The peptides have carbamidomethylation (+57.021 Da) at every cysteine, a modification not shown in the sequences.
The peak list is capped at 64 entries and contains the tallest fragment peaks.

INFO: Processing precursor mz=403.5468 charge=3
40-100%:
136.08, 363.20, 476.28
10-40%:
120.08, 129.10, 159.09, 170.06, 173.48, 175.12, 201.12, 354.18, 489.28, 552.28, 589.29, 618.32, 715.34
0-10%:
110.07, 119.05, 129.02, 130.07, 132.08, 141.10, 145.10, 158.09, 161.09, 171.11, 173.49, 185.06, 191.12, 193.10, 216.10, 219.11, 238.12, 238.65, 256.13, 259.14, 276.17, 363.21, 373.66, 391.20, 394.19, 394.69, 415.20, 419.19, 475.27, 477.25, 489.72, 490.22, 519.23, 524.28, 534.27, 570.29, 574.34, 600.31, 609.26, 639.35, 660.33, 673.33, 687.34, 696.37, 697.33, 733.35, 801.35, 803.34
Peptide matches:
1) EGKPTGYLSTR (99%)
Modifications: none
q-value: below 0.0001
Protein's organism: Chlamydomonas reinhardtii
Neutral mass: 1207.619 Da
Stretches of unproven order: E1-T5
Labelled peaks: 136.08 Y immonium, 158.09 y1-NH3, 175.12 y1, 201.12 internal-LS, 238.12 internal-PTG-H2O, 238.65 y4++, 256.13 internal-PTG, 259.14 y2-NH3, 276.17 y2, 363.20 y3, 419.19 internal-PTGY, 476.28 y4, 552.28 b6-H2O, 570.29 b6, 639.35 y5, 696.37 y6, 715.34 b7-H2O, 733.35 b7

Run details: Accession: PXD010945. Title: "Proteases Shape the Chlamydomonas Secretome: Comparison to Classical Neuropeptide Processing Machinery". Sample organism: Chlamydomonas reinhardtii. Conditions of this sample: material: soluble secretome of mating gametes; extract: SDS-PAGE gel slice, tryptic digest. Proteolysis was carried out with trypsin. Instrument: Orbitrap Fusion, HCD.